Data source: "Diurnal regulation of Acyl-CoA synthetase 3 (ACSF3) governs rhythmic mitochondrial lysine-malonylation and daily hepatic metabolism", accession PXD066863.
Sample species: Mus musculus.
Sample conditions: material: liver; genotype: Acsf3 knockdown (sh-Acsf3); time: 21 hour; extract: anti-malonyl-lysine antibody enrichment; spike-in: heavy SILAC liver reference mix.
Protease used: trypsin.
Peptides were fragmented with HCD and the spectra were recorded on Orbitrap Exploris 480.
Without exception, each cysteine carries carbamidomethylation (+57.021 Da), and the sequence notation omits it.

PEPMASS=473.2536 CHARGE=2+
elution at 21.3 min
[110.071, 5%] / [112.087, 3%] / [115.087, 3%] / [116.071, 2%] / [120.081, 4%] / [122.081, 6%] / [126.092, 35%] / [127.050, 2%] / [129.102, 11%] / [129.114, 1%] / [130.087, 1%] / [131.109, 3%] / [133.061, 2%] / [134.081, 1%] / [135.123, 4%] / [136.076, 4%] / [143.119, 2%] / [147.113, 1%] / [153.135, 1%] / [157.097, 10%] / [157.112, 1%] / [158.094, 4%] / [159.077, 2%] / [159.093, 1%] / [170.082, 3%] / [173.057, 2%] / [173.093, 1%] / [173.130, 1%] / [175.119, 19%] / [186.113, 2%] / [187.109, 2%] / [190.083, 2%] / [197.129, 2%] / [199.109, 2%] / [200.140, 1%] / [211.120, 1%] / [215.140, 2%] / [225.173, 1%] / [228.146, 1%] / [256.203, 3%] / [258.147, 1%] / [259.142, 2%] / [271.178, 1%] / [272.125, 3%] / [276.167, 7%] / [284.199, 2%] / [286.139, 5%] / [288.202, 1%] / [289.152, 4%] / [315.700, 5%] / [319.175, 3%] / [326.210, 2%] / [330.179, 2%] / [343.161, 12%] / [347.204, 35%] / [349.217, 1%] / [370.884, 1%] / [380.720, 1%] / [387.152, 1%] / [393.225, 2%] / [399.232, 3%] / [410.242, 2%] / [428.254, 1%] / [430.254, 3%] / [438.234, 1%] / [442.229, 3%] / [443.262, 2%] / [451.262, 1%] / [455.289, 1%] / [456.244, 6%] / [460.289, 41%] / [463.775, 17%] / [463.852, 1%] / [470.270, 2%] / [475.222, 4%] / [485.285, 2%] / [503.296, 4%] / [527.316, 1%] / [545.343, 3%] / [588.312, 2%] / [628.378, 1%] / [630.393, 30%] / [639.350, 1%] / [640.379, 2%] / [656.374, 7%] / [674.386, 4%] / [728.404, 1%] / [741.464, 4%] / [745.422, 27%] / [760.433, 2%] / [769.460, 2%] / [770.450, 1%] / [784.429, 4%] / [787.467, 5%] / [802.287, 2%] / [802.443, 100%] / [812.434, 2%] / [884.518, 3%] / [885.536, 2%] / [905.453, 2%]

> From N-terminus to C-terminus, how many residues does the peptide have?
8 residues.

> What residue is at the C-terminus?
That is arginine (R).

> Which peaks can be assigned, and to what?
112.09 is immonium R-NH3 | 129.10 is a2 | 129.11 is immonium R | 157.10 is b2 | 158.09 is y1-NH3 | 175.12 is y1 | 259.14 is y2-NH3 | 272.13 is b3 | 276.17 is y2 | 330.18 is y3-NH3 | 347.20 is y3 | 387.15 is int. GDK[Malonyl] | 443.26 is y4-NH3 | 460.29 is y4 | 656.37 is y5-H2O | 674.39 is y5

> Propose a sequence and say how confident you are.
VGDK[Malonyl]IATR, confident

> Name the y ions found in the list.
y1, y2, y3, y4 and y5.

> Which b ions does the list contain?
b2 and b3.

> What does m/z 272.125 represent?
Peak m/z 272.125 -> b3: the first 3 residues (VGD), charge 1+.

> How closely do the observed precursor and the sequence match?
From the calculated m/z, 473.2536, an error of -0.1 ppm follows.